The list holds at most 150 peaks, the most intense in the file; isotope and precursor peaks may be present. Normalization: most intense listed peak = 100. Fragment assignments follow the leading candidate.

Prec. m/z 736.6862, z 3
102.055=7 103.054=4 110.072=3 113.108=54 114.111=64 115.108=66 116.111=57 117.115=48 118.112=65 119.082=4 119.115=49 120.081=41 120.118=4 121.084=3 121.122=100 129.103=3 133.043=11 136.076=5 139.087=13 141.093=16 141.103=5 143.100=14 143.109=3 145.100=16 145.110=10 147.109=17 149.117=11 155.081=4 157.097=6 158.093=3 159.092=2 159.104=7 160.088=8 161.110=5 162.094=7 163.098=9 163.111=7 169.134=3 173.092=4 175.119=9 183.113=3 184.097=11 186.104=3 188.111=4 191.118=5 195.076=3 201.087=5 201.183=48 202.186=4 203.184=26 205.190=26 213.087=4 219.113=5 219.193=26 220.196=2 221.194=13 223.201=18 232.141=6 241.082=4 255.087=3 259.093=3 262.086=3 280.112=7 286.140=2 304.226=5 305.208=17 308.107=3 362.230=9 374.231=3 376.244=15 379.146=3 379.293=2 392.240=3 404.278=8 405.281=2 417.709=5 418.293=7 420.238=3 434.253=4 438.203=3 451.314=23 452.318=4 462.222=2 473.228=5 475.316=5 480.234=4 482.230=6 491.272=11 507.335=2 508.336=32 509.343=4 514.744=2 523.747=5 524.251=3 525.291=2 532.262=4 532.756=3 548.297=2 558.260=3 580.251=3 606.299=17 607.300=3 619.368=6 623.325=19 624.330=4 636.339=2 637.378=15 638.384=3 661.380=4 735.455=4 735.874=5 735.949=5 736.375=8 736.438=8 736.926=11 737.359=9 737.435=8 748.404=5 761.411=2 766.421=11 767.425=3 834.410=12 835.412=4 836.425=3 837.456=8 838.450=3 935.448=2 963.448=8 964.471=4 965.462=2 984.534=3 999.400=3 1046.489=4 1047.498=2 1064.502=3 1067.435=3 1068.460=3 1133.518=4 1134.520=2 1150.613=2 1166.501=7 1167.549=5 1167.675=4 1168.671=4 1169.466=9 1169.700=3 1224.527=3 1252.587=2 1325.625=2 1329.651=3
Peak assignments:
451.31 y1
508.34 y2
637.38 y3
766.42 y4
837.46 y5
984.53 y6
376.24 b1
491.27 b2
606.30 b3
834.41 b4
417.71 b4++
963.45 b5
482.23 b5++
1064.50 b6
532.76 b6++
1224.53 b7
619.37 y3-H2O
748.40 y4-H2O
473.23 b5-H2O++
1046.49 b6-H2O
523.75 b6-H2O++
102.06 imm E
133.04 imm C(cam)
305.21 whole tag
113.11 tag reporter
114.11 tag reporter
115.11 tag reporter
116.11 tag reporter
117.12 tag reporter
118.11 tag reporter
119.12 tag reporter
120.12 tag reporter
121.12 tag reporter
452.32 y1 isotope
509.34 y2 isotope
524.25 b6-H2O++ isotope
607.30 b3 isotope
638.38 y3 isotope
767.43 y4 isotope
835.41 b4 isotope
1047.50 b6-H2O isotope
Peptide: (+304.21)-ADDK(+100.02)ETC(+57.02)FAEEGK(+304.21)
Assignment confidence: very likely, 90%
Alternative assignments: none found
Chemical formula: C79[13C]14H146N22[15N]2O35S; Precursor mass error: -6.6 ppm; Matched intensity: 52%; Bonds covered: 12 of 12; Organism: Homo sapiens; Neutral mass: 2207.037 Da

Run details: Source organism: Homo sapiens. Experimental condition: material: uterosacral ligament connective tissue. Proteins were subjected to digestion with trypsin. Instrument | Q Exactive.